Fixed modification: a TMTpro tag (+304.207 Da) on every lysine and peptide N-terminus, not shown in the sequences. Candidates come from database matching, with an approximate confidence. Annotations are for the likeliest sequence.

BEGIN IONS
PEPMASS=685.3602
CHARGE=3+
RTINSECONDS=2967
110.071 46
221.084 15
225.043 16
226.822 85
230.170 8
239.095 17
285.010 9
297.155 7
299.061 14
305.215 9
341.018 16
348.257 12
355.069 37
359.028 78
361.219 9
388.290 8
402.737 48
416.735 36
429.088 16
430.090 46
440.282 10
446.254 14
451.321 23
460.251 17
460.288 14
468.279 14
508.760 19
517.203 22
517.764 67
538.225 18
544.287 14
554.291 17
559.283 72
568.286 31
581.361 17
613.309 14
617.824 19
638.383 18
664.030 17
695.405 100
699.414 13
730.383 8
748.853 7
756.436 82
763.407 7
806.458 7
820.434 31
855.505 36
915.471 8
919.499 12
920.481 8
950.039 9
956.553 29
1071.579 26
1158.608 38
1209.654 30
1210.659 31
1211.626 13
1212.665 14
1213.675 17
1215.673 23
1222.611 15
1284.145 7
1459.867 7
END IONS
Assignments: 361.219 -> y3 +VSR, 460.288 -> y4 +V, 763.407 -> y7 +GM(ox)V, 820.434 -> y8 +G, 1222.611 -> y12, 468.279 -> b1 +Y, 581.361 -> b2 +I, 638.383 -> b3 +G, 695.405 -> b4 +G, 416.735 -> b5++ +H, 919.499 -> b6 +S, 460.251 -> b6++, 517.764 -> b7++ +D, 568.286 -> b8++ +T, 617.824 -> b9++ +V, 699.414 -> y7-CH4SO, 756.436 -> y8-CH4SO, 855.505 -> y9-CH4SO, 956.553 -> y10-CH4SO, 1071.579 -> y11-CH4SO, 1158.608 -> y12-CH4SO, 508.760 -> b7-H2O++, 559.283 -> b8-H2O++, 440.282 -> a1, 664.030 -> parent-CH4SO+++, 110.071 -> imm H, 305.215 -> cleaved tag
Rank 1: YIGGHSDTVGGM(ox)VVVSR, probability 99%
Modifications: oxidation on M12
Monoisotopic mass: 2053.0587 Da
Precursor error: +0.0 ppm
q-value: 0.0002
Source protein: Cystathionine gamma-lyase (metB, Q6MGX4)
Measured neutral mass: 2053.059 Da

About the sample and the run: Organism: Bdellovibrio bacteriovorus HD100. Experimental condition: strain: HD100 and K-12 MG1655; material: cell pellet; genotype: wild type; medium: Ca/HEPES buffer. Enzymatic digestion was performed using trypsin. Data acquired on Orbitrap Fusion Lumos.